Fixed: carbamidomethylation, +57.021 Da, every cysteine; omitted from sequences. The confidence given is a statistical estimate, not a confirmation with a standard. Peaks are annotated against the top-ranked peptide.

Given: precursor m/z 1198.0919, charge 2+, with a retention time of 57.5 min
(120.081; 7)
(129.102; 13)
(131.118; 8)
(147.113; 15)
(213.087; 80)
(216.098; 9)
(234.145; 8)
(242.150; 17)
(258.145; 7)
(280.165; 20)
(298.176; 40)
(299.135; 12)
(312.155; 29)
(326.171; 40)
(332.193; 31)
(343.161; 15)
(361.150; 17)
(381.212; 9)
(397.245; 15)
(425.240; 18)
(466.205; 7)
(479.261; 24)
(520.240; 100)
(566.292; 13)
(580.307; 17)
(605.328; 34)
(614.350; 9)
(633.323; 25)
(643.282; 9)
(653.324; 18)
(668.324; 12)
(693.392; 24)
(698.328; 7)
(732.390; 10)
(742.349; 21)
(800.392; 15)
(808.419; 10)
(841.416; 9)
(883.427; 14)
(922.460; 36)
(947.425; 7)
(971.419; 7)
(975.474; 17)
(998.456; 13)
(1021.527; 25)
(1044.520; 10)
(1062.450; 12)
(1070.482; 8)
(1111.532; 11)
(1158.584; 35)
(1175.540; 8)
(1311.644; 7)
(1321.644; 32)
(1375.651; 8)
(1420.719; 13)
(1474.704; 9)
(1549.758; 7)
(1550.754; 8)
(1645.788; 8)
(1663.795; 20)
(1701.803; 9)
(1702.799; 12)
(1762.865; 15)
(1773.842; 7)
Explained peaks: Imm-F at 120.081, y1-H2O at 129.102, y1 at 147.113, PD internal at 213.087, y2-NH3 at 258.145, a3 at 280.165, VPD internal at 312.155, PDI internal at 326.171, y3 at 332.193, VNE internal at 343.161, VPDI internal at 425.240, HVND internal at 466.205, y4 at 479.261, b5 at 520.240, y5 at 580.307, a6 at 605.328, b6 at 633.323, PDIVNE internal at 668.324, y6 at 693.392, b7 at 732.390, y7 at 808.419, y8 at 922.460, b9 at 975.474, y9 at 1021.527, y18(2+) at 1044.520, y10 at 1158.584, y11 at 1321.644, y12 at 1420.719, y13 at 1549.758, y13 isotope at 1550.754, y14-H2O at 1645.788, y14 at 1663.795, b15 at 1702.799, y15 at 1762.865
Sequences that fit:
1. [Gln->pyro-Glu]-QPVPDIVNEVYHVNDLTFGQK - 90%
Modifications: cyclisation to pyroglutamate on the N-terminus | Formula: C109H163N27O34 | Theoretical neutral mass: 2394.1856 Da | Matched intensity: 68% | Backbone bonds with an ion: 16 of 20 | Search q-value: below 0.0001 | Precursor neutral mass: 2394.169 Da

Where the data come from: Taxonomy: Prevotella intermedia ATCC 25611 = DSM 20706. Conditions of this sample: strain: ATCC 25611; medium: brain-heart infusion and tryptic soy broth with hemin, vitamin K and cysteine; time: 24 h growth. Digestion: trypsin. Instrument used: Orbitrap Fusion Lumos.